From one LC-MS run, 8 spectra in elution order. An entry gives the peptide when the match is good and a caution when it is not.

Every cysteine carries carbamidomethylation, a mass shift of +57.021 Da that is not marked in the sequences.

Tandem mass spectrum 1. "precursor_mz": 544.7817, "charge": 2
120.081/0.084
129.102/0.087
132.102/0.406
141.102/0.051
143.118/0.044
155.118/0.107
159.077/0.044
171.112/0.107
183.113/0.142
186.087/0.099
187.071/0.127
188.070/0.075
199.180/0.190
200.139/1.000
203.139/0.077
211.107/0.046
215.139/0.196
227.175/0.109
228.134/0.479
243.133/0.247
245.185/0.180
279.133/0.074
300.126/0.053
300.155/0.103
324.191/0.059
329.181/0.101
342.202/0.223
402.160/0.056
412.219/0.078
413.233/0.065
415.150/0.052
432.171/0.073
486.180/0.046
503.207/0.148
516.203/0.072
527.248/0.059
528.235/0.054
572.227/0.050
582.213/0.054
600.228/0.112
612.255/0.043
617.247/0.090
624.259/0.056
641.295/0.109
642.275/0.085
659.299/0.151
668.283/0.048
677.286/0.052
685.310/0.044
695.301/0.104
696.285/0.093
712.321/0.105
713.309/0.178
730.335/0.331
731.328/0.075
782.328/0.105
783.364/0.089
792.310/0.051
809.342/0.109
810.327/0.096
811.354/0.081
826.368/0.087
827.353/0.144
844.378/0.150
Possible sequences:
* NLTTDNANIL (0.95)
Peak assignments:
120.081/0.084 (none)
129.102/0.087 (none)
132.102/0.406 (y1)
141.102/0.051 (none)
143.118/0.044 (none)
155.118/0.107 (none)
159.077/0.044 (none)
171.112/0.107 (none)
183.113/0.142 (none)
186.087/0.099 (internal-NA)
187.071/0.127 (none)
188.070/0.075 (none)
199.180/0.190 (none)
200.139/1.000 (a2)
203.139/0.077 (none)
211.107/0.046 (b2-NH3)
215.139/0.196 (internal-LT)
227.175/0.109 (y2-H2O)
228.134/0.479 (b2)
243.133/0.247 (none)
245.185/0.180 (y2)
279.133/0.074 (none)
300.126/0.053 (none)
300.155/0.103 (none)
324.191/0.059 (none)
329.181/0.101 (b3)
342.202/0.223 (y3-NH3)
402.160/0.056 (internal-TDNA)
412.219/0.078 (b4-H2O)
413.233/0.065 (none)
415.150/0.052 (none)
432.171/0.073 (internal-TTDN)
486.180/0.046 (none)
503.207/0.148 (none)
516.203/0.072 (none)
527.248/0.059 (b5-H2O)
528.235/0.054 (none)
572.227/0.050 (none)
582.213/0.054 (none)
600.228/0.112 (none)
612.255/0.043 (none)
617.247/0.090 (none)
624.259/0.056 (none)
641.295/0.109 (none)
642.275/0.085 (b6-NH3)
659.299/0.151 (b6)
668.283/0.048 (none)
677.286/0.052 (none)
685.310/0.044 (none)
695.301/0.104 (none)
696.285/0.093 (none)
712.321/0.105 (b7-H2O)
713.309/0.178 (b7-NH3)
730.335/0.331 (b7)
731.328/0.075 (none)
782.328/0.105 (none)
783.364/0.089 (none)
792.310/0.051 (none)
809.342/0.109 (none)
810.327/0.096 (none)
811.354/0.081 (none)
826.368/0.087 (b8-H2O)
827.353/0.144 (b8-NH3)
844.378/0.150 (b8)

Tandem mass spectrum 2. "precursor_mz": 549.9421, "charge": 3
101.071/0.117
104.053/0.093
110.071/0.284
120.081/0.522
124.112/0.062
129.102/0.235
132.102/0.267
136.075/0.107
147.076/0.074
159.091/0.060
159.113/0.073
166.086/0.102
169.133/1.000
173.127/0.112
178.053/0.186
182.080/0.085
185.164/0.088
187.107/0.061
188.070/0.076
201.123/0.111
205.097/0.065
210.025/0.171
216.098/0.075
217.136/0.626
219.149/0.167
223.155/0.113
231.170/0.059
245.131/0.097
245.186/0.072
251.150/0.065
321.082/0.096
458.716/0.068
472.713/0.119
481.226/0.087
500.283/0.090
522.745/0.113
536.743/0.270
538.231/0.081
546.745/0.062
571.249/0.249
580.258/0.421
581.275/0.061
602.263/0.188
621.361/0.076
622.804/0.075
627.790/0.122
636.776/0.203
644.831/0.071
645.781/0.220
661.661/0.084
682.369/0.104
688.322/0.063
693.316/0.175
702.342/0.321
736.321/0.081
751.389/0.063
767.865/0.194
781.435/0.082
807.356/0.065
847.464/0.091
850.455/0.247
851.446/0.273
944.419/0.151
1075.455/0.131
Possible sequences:
* LMDTTFRDAHQSLL (0.90)
Peak assignments:
101.071/0.117 (Imm-Q)
104.053/0.093 (Imm-M)
110.071/0.284 (Imm-H)
120.081/0.522 (Imm-F)
124.112/0.062 (none)
129.102/0.235 (none)
132.102/0.267 (y1)
136.075/0.107 (none)
147.076/0.074 (none)
159.091/0.060 (none)
159.113/0.073 (none)
166.086/0.102 (none)
169.133/1.000 (none)
173.127/0.112 (none)
178.053/0.186 (none)
182.080/0.085 (none)
185.164/0.088 (none)
187.107/0.061 (none)
188.070/0.076 (none)
201.123/0.111 (none)
205.097/0.065 (none)
210.025/0.171 (none)
216.098/0.075 (none)
217.136/0.626 (a2)
219.149/0.167 (none)
223.155/0.113 (none)
231.170/0.059 (none)
245.131/0.097 (b2)
245.186/0.072 (y2)
251.150/0.065 (none)
321.082/0.096 (none)
458.716/0.068 (none)
472.713/0.119 (none)
481.226/0.087 (none)
500.283/0.090 (none)
522.745/0.113 (none)
536.743/0.270 (none)
538.231/0.081 (none)
546.745/0.062 (none)
571.249/0.249 (none)
580.258/0.421 (none)
581.275/0.061 (none)
602.263/0.188 (none)
621.361/0.076 (none)
622.804/0.075 (none)
627.790/0.122 (none)
636.776/0.203 (none)
644.831/0.071 (y11^2)
645.781/0.220 (none)
661.661/0.084 (none)
682.369/0.104 (none)
688.322/0.063 (none)
693.316/0.175 (b12-H2O^2)
702.342/0.321 (y12^2)
736.321/0.081 (none)
751.389/0.063 (none)
767.865/0.194 (y13^2)
781.435/0.082 (none)
807.356/0.065 (none)
847.464/0.091 (none)
850.455/0.247 (none)
851.446/0.273 (none)
944.419/0.151 (none)
1075.455/0.131 (none)

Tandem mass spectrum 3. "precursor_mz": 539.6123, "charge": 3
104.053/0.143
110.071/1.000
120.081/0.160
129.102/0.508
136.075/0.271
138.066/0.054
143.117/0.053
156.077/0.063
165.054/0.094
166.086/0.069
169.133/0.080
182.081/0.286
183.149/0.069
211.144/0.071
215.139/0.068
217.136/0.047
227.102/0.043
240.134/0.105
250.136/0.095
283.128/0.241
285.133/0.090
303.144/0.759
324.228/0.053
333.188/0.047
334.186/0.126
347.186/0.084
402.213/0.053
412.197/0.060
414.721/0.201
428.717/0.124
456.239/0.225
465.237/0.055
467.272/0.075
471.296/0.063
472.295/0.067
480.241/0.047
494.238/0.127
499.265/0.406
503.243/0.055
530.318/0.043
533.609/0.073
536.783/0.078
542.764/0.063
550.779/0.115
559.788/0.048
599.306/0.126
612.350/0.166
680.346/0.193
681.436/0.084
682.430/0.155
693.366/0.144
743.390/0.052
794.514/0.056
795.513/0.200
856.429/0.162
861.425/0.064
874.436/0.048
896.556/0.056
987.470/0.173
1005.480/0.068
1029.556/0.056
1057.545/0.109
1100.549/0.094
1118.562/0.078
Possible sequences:
* EKARPEYMLPVHF (0.99)
Peak assignments:
104.053/0.143 (Imm-M)
110.071/1.000 (Imm-H)
120.081/0.160 (Imm-F)
129.102/0.508 (none)
136.075/0.271 (Imm-Y)
138.066/0.054 (none)
143.117/0.053 (none)
156.077/0.063 (none)
165.054/0.094 (none)
166.086/0.069 (y1)
169.133/0.080 (none)
182.081/0.286 (none)
183.149/0.069 (internal-LP-CO)
211.144/0.071 (internal-LP)
215.139/0.068 (none)
217.136/0.047 (none)
227.102/0.043 (internal-PE)
240.134/0.105 (b2-H2O)
250.136/0.095 (y4^2)
283.128/0.241 (none)
285.133/0.090 (y2-H2O)
303.144/0.759 (y2)
324.228/0.053 (none)
333.188/0.047 (none)
334.186/0.126 (internal-PVH)
347.186/0.084 (b6-H2O^2)
402.213/0.053 (y3)
412.197/0.060 (none)
414.721/0.201 (none)
428.717/0.124 (b7-H2O^2)
456.239/0.225 (none)
465.237/0.055 (none)
467.272/0.075 (b4-H2O)
471.296/0.063 (none)
472.295/0.067 (none)
480.241/0.047 (none)
494.238/0.127 (b8-H2O^2)
499.265/0.406 (y4)
503.243/0.055 (b8^2)
530.318/0.043 (none)
533.609/0.073 (parent-H2O^3)
536.783/0.078 (none)
542.764/0.063 (none)
550.779/0.115 (b9-H2O^2)
559.788/0.048 (b9^2)
599.306/0.126 (b10-H2O^2)
612.350/0.166 (y5)
680.346/0.193 (y11^2)
681.436/0.084 (none)
682.430/0.155 (none)
693.366/0.144 (b6-H2O)
743.390/0.052 (y6)
794.514/0.056 (none)
795.513/0.200 (none)
856.429/0.162 (b7-H2O)
861.425/0.064 (none)
874.436/0.048 (b7)
896.556/0.056 (none)
987.470/0.173 (b8-H2O)
1005.480/0.068 (b8)
1029.556/0.056 (none)
1057.545/0.109 (none)
1100.549/0.094 (b9-H2O)
1118.562/0.078 (b9)

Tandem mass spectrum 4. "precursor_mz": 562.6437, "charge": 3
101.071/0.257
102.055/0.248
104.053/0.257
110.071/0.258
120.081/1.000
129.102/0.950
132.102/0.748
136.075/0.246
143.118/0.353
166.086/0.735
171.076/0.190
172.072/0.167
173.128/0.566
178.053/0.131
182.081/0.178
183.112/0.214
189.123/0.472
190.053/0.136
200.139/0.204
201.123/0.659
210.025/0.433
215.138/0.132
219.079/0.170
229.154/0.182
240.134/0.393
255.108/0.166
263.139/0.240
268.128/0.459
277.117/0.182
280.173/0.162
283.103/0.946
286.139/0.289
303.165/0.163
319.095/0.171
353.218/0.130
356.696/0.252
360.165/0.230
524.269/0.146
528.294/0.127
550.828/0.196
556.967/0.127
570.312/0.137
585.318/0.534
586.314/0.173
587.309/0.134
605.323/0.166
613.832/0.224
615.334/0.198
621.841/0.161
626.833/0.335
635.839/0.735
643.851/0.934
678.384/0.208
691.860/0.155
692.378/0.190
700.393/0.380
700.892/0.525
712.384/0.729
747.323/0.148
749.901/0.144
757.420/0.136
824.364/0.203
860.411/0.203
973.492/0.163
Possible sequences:
* VTAKDAERAINTLNGL (0.99)
Peak assignments:
101.071/0.257 (none)
102.055/0.248 (Imm-E)
104.053/0.257 (none)
110.071/0.258 (none)
120.081/1.000 (none)
129.102/0.950 (none)
132.102/0.748 (y1)
136.075/0.246 (none)
143.118/0.353 (none)
166.086/0.735 (none)
171.076/0.190 (none)
172.072/0.167 (none)
173.128/0.566 (a2)
178.053/0.131 (none)
182.081/0.178 (none)
183.112/0.214 (b2-H2O)
189.123/0.472 (y2)
190.053/0.136 (none)
200.139/0.204 (none)
201.123/0.659 (b2)
210.025/0.433 (none)
215.138/0.132 (none)
219.079/0.170 (none)
229.154/0.182 (none)
240.134/0.393 (none)
255.108/0.166 (none)
263.139/0.240 (none)
268.128/0.459 (none)
277.117/0.182 (none)
280.173/0.162 (none)
283.103/0.946 (none)
286.139/0.289 (y3-NH3)
303.165/0.163 (y3)
319.095/0.171 (none)
353.218/0.130 (none)
356.696/0.252 (none)
360.165/0.230 (none)
524.269/0.146 (none)
528.294/0.127 (b10^2)
550.828/0.196 (none)
556.967/0.127 (parent-NH3^3)
570.312/0.137 (none)
585.318/0.534 (b11^2)
586.314/0.173 (b6)
587.309/0.134 (none)
605.323/0.166 (none)
613.832/0.224 (none)
615.334/0.198 (none)
621.841/0.161 (none)
626.833/0.335 (b12-H2O^2)
635.839/0.735 (b12^2)
643.851/0.934 (none)
678.384/0.208 (none)
691.860/0.155 (none)
692.378/0.190 (b13^2)
700.393/0.380 (none)
700.892/0.525 (none)
712.384/0.729 (none)
747.323/0.148 (none)
749.901/0.144 (none)
757.420/0.136 (none)
824.364/0.203 (none)
860.411/0.203 (none)
973.492/0.163 (none)

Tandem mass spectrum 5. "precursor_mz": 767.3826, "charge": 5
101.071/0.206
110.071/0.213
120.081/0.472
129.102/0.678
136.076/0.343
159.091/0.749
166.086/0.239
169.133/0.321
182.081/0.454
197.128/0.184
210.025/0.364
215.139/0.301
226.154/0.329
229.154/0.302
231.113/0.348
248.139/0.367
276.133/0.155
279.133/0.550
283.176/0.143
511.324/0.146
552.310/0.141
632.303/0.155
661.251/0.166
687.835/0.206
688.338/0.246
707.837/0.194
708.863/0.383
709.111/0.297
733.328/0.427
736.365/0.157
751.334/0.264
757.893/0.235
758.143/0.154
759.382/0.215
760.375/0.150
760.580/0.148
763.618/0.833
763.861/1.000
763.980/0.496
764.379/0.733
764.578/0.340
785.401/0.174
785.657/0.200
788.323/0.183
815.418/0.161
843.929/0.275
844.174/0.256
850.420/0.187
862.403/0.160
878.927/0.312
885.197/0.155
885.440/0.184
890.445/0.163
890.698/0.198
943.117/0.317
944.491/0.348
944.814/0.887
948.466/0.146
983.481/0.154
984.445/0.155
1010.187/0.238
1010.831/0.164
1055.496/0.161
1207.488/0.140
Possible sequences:
* QFWDTQPVPKLGEVVNTHGPVEPDKDNIRQEPY (0.60)
Peak assignments:
101.071/0.206 (a1)
110.071/0.213 (Imm-H)
120.081/0.472 (Imm-F)
129.102/0.678 (none)
136.076/0.343 (Imm-Y)
159.091/0.749 (Imm-W)
166.086/0.239 (none)
169.133/0.321 (none)
182.081/0.454 (y1)
197.128/0.184 (none)
210.025/0.364 (none)
215.139/0.301 (none)
226.154/0.329 (none)
229.154/0.302 (none)
231.113/0.348 (none)
248.139/0.367 (a2)
276.133/0.155 (b2)
279.133/0.550 (y2)
283.176/0.143 (none)
511.324/0.146 (none)
552.310/0.141 (none)
632.303/0.155 (none)
661.251/0.166 (none)
687.835/0.206 (y11^2)
688.338/0.246 (y11^2 iso1)
707.837/0.194 (none)
708.863/0.383 (none)
709.111/0.297 (none)
733.328/0.427 (none)
736.365/0.157 (none)
751.334/0.264 (none)
757.893/0.235 (none)
758.143/0.154 (none)
759.382/0.215 (none)
760.375/0.150 (none)
760.580/0.148 (none)
763.618/0.833 (none)
763.861/1.000 (none)
763.980/0.496 (parent-NH3^5)
764.379/0.733 (none)
764.578/0.340 (none)
785.401/0.174 (none)
785.657/0.200 (none)
788.323/0.183 (none)
815.418/0.161 (none)
843.929/0.275 (none)
844.174/0.256 (none)
850.420/0.187 (y14^2)
862.403/0.160 (none)
878.927/0.312 (y15^2)
885.197/0.155 (none)
885.440/0.184 (none)
890.445/0.163 (none)
890.698/0.198 (none)
943.117/0.317 (none)
944.491/0.348 (none)
944.814/0.887 (none)
948.466/0.146 (none)
983.481/0.154 (none)
984.445/0.155 (none)
1010.187/0.238 (none)
1010.831/0.164 (none)
1055.496/0.161 (none)
1207.488/0.140 (none)

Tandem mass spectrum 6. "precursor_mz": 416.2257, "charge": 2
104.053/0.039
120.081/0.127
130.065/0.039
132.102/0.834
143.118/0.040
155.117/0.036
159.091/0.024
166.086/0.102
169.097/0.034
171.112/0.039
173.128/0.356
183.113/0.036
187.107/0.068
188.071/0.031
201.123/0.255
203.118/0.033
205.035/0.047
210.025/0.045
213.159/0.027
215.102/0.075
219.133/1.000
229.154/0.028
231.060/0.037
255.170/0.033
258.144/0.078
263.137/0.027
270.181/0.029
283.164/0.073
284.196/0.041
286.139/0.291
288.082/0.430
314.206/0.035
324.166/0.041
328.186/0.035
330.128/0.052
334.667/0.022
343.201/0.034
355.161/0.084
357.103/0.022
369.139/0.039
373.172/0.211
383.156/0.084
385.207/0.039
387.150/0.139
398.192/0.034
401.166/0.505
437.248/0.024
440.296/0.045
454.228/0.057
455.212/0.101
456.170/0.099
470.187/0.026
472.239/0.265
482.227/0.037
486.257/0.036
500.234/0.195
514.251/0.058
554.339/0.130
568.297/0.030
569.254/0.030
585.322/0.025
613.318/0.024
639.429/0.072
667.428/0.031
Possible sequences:
* VDDGLISL (0.95)
Peak assignments:
104.053/0.039 (none)
120.081/0.127 (none)
130.065/0.039 (none)
132.102/0.834 (y1)
143.118/0.040 (none)
155.117/0.036 (none)
159.091/0.024 (none)
166.086/0.102 (none)
169.097/0.034 (none)
171.112/0.039 (none)
173.128/0.356 (none)
183.113/0.036 (none)
187.107/0.068 (a2)
188.071/0.031 (none)
201.123/0.255 (y2-H2O)
203.118/0.033 (none)
205.035/0.047 (none)
210.025/0.045 (none)
213.159/0.027 (none)
215.102/0.075 (b2)
219.133/1.000 (y2)
229.154/0.028 (none)
231.060/0.037 (none)
255.170/0.033 (none)
258.144/0.078 (none)
263.137/0.027 (none)
270.181/0.029 (none)
283.164/0.073 (none)
284.196/0.041 (internal-GLI)
286.139/0.291 (internal-DGL)
288.082/0.430 (internal-DDG)
314.206/0.035 (y3-H2O)
324.166/0.041 (none)
328.186/0.035 (none)
330.128/0.052 (b3)
334.667/0.022 (none)
343.201/0.034 (none)
355.161/0.084 (none)
357.103/0.022 (none)
369.139/0.039 (b4-H2O)
373.172/0.211 (none)
383.156/0.084 (none)
385.207/0.039 (none)
387.150/0.139 (b4)
398.192/0.034 (none)
401.166/0.505 (internal-DDGL)
437.248/0.024 (none)
440.296/0.045 (none)
454.228/0.057 (none)
455.212/0.101 (none)
456.170/0.099 (none)
470.187/0.026 (none)
472.239/0.265 (a5)
482.227/0.037 (b5-H2O)
486.257/0.036 (none)
500.234/0.195 (b5)
514.251/0.058 (none)
554.339/0.130 (none)
568.297/0.030 (none)
569.254/0.030 (none)
585.322/0.025 (a6)
613.318/0.024 (b6)
639.429/0.072 (none)
667.428/0.031 (none)

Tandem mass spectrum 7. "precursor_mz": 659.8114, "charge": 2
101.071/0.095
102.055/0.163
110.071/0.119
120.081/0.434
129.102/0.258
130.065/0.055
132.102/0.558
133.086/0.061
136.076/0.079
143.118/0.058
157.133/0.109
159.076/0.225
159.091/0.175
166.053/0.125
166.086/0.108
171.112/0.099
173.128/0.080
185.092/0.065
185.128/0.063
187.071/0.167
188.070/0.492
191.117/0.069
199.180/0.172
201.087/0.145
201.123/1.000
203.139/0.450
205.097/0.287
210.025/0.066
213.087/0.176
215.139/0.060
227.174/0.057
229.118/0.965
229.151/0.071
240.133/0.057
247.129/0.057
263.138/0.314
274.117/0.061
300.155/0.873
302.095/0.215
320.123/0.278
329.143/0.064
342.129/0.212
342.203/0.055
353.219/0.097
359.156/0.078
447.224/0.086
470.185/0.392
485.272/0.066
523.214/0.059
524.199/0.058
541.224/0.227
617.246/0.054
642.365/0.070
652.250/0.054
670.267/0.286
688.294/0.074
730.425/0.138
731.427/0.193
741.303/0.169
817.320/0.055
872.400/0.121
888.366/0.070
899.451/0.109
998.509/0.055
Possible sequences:
* DIAFPDEQAEAL (0.90)
Peak assignments:
101.071/0.095 (Imm-Q)
102.055/0.163 (Imm-E)
110.071/0.119 (none)
120.081/0.434 (Imm-F)
129.102/0.258 (none)
130.065/0.055 (none)
132.102/0.558 (y1)
133.086/0.061 (none)
136.076/0.079 (none)
143.118/0.058 (none)
157.133/0.109 (none)
159.076/0.225 (none)
159.091/0.175 (none)
166.053/0.125 (none)
166.086/0.108 (none)
171.112/0.099 (none)
173.128/0.080 (none)
185.092/0.065 (none)
185.128/0.063 (y2-H2O)
187.071/0.167 (none)
188.070/0.492 (none)
191.117/0.069 (none)
199.180/0.172 (none)
201.087/0.145 (none)
201.123/1.000 (a2)
203.139/0.450 (y2)
205.097/0.287 (none)
210.025/0.066 (none)
213.087/0.176 (none)
215.139/0.060 (none)
227.174/0.057 (none)
229.118/0.965 (b2)
229.151/0.071 (none)
240.133/0.057 (none)
247.129/0.057 (none)
263.138/0.314 (none)
274.117/0.061 (none)
300.155/0.873 (b3)
302.095/0.215 (none)
320.123/0.278 (none)
329.143/0.064 (internal-EQA)
342.129/0.212 (internal-PDE)
342.203/0.055 (none)
353.219/0.097 (none)
359.156/0.078 (none)
447.224/0.086 (b4)
470.185/0.392 (internal-PDEQ)
485.272/0.066 (none)
523.214/0.059 (none)
524.199/0.058 (none)
541.224/0.227 (internal-PDEQA)
617.246/0.054 (none)
642.365/0.070 (none)
652.250/0.054 (none)
670.267/0.286 (internal-PDEQAE)
688.294/0.074 (none)
730.425/0.138 (none)
731.427/0.193 (none)
741.303/0.169 (none)
817.320/0.055 (none)
872.400/0.121 (y8)
888.366/0.070 (none)
899.451/0.109 (none)
998.509/0.055 (none)

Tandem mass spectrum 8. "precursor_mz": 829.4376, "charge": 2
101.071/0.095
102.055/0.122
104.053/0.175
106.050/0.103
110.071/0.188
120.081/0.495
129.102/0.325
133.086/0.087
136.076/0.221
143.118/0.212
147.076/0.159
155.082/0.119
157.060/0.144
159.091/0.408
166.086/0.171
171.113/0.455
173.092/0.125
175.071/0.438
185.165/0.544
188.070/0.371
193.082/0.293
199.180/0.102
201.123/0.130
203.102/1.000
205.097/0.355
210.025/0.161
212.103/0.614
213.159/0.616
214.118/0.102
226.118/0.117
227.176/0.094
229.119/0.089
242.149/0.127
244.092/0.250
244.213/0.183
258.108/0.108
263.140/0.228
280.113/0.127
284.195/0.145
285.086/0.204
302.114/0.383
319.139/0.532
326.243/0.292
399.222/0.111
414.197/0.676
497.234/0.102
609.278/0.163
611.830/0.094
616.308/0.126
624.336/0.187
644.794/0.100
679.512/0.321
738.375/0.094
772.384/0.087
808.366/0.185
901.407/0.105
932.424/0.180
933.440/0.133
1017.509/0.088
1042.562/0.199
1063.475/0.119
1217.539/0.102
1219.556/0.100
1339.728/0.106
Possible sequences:
* IVLINKMDDPTVNW (0.90)
Peak assignments:
101.071/0.095 (none)
102.055/0.122 (none)
104.053/0.175 (Imm-M)
106.050/0.103 (none)
110.071/0.188 (none)
120.081/0.495 (none)
129.102/0.325 (none)
133.086/0.087 (none)
136.076/0.221 (none)
143.118/0.212 (none)
147.076/0.159 (none)
155.082/0.119 (none)
157.060/0.144 (none)
159.091/0.408 (Imm-W)
166.086/0.171 (none)
171.113/0.455 (none)
173.092/0.125 (none)
175.071/0.438 (none)
185.165/0.544 (a2)
188.070/0.371 (none)
193.082/0.293 (none)
199.180/0.102 (none)
201.123/0.130 (none)
203.102/1.000 (none)
205.097/0.355 (y1)
210.025/0.161 (none)
212.103/0.614 (none)
213.159/0.616 (b2)
214.118/0.102 (none)
226.118/0.117 (none)
227.176/0.094 (none)
229.119/0.089 (none)
242.149/0.127 (none)
244.092/0.250 (none)
244.213/0.183 (none)
258.108/0.108 (none)
263.140/0.228 (none)
280.113/0.127 (none)
284.195/0.145 (none)
285.086/0.204 (none)
302.114/0.383 (y2-NH3)
319.139/0.532 (y2)
326.243/0.292 (b3)
399.222/0.111 (none)
414.197/0.676 (none)
497.234/0.102 (none)
609.278/0.163 (none)
611.830/0.094 (b11-H2O^2)
616.308/0.126 (y5)
624.336/0.187 (none)
644.794/0.100 (none)
679.512/0.321 (none)
738.375/0.094 (none)
772.384/0.087 (none)
808.366/0.185 (none)
901.407/0.105 (none)
932.424/0.180 (none)
933.440/0.133 (none)
1017.509/0.088 (none)
1042.562/0.199 (b9)
1063.475/0.119 (none)
1217.539/0.102 (none)
1219.556/0.100 (none)
1339.728/0.106 (b12)

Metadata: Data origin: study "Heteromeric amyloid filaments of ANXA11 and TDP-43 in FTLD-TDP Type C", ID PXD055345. The sample derives from Homo sapiens. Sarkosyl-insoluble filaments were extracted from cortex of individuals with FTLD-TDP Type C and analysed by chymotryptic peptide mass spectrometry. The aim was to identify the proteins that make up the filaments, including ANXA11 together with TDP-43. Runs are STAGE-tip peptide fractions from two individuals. The sample: material: prefrontal cortex, sarkosyl-insoluble filament extract; clinical group: FTLD-TDP type C; extract: sarkosyl-insoluble, chymotrypsin digest; fraction: 1. Peptides were generated by digestion with chymotrypsin. Mass spectrometer Q Exactive Plus, fragmentation HCD.